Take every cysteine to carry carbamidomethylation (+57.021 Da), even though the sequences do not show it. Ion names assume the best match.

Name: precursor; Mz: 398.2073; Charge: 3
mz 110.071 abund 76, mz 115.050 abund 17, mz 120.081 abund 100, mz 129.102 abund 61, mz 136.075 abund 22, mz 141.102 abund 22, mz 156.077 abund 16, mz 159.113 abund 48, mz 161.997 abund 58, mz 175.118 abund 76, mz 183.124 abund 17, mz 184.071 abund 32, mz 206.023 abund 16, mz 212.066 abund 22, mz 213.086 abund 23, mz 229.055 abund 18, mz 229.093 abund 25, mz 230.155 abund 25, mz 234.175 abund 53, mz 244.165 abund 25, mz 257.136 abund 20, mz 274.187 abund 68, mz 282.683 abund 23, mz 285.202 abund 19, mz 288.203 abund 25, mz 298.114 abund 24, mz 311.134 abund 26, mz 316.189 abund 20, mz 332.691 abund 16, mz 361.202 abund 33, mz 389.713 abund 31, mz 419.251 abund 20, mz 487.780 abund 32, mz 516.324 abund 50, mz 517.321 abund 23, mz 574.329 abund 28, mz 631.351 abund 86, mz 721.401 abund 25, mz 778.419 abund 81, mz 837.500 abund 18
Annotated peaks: imm F 120.081; y1 175.118; b2-NH3 212.066; b2 229.093; y2 274.187; b3-H2O 298.114; y5++ 389.713; y3 516.324; y4 631.351; y5 778.419
Match: NNSVFDK[GG]VR
Reliability: near certain
Chemical formula: C50H81N17O17
Error: +0.4 ppm
Protein: NEDD4-like E3 ubiquitin-protein ligase WWP1 (Wwp1, Q8BZZ3)
Position in protein: 318-326
Observed mass: 1191.600 Da
Residues the ladder does not order: S3-V4

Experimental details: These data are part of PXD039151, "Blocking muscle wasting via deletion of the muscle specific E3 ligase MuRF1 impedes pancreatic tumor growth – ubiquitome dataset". Origin (species): Mus musculus. Sample details: material: tibialis anterior muscle (pooled); extract: diGly (K-ε-GG) ubiquitin remnant peptide enrichment. Protease: trypsin. Mass spectrometer: Orbitrap Fusion Lumos. Fragmentation method: HCD.